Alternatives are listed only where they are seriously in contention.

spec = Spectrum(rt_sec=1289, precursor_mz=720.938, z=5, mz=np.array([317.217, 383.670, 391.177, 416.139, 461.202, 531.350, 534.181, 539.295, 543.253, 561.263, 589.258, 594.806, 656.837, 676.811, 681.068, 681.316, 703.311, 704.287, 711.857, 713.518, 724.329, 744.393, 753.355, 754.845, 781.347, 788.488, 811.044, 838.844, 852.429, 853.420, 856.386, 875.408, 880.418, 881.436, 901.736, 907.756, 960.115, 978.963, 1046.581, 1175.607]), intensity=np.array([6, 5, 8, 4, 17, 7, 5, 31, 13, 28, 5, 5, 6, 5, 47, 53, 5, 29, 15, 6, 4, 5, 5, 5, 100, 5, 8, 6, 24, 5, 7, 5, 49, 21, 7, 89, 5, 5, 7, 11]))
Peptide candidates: {"RTDSTYGVPGHAHEHEGEAEAGHEEESAVTIGLK": "90%"}
PTMs: none
Chemical formula: C151H230N46O57
Monoisotopic mass: 3599.6513 Da
Share of listed intensity explained: 63%
Protein match: TonB-dependent receptor (CCNA_00214, A0A0H3C421)
Protein positions: 271-304
Organism: Caulobacter vibrioides
Precursor neutral mass: 3599.654 Da
Order not fixed by the main ion series: R1-T5, H11-E14, H15-G22, S27-V29, T30-I31, G32-K34
Interpreted peaks: 781.347 = b7, 907.756 = y26+++, 681.316 = b13-H2O++, 880.418 = b8, 561.263 = b5, 711.857 = y14-H2O++, 543.253 = b5-H2O, 1175.607 = y11, 391.177 = b7++, 531.350 = y5, 856.386 = y24+++, 1046.581 = y10, 317.217 = y3, 656.837 = y12++, 875.408 = y25+++, 788.488 = y8, 754.845 = b14++, 753.355 = a7, 724.329 = b6

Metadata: Taxon: Caulobacter vibrioides. Conditions of this sample: strain: NA1000 derivative; material: cells; extract: anti-FLAG co-immunoprecipitation after formaldehyde crosslinking. The digest was prepared with trypsin. Instrument: Q Exactive Plus, HCD.